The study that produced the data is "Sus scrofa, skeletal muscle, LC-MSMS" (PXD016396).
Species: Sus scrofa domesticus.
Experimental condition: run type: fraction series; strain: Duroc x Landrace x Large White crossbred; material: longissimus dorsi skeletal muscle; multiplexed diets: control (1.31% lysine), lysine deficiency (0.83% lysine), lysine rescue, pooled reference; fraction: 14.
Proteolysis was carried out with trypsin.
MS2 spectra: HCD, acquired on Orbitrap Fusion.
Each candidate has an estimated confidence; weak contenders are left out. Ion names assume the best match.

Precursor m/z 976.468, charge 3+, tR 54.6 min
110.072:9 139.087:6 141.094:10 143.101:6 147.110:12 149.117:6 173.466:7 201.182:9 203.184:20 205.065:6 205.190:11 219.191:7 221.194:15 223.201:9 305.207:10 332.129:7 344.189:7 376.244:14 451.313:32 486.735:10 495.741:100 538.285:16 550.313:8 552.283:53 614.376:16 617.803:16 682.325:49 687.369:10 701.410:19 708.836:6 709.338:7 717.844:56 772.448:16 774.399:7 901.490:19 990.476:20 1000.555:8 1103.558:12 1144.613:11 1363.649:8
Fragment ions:
- 110.072: Imm-H
- 205.065: int. M(+15.99)G
- 332.129: int. MEA
- 344.189: b4^2
- 376.244: b1
- 451.313: y1
- 486.735: b7-18^2
- 495.741: b7^2
- 550.313: b3
- 552.283: b8^2
- 614.376: y2
- 617.803: b9^2
- 682.325: b10^2
- 687.369: b4
- 701.410: y3
- 708.836: b11-18^2
- 709.338: b11-18^2 iso1
- 717.844: b11^2
- 772.448: y4
- 774.399: b5
- 901.490: y5
- 990.476: b7
- 1000.555: y6
- 1103.558: b8
- 1144.613: y8
- 1363.649: b10
Assignment: (+304.21)-ASSHSTDLMEAMAM(+15.99)GSVEASYK(+304.21) - 0.65 or (+304.21)-ASSHSTDLMEAM(+15.99)AMGSVEASYK(+304.21) - 0.30
Protein: Multifunctional fusion protein (PKM, A0A8D0Y5R0)
Location: 1007-1028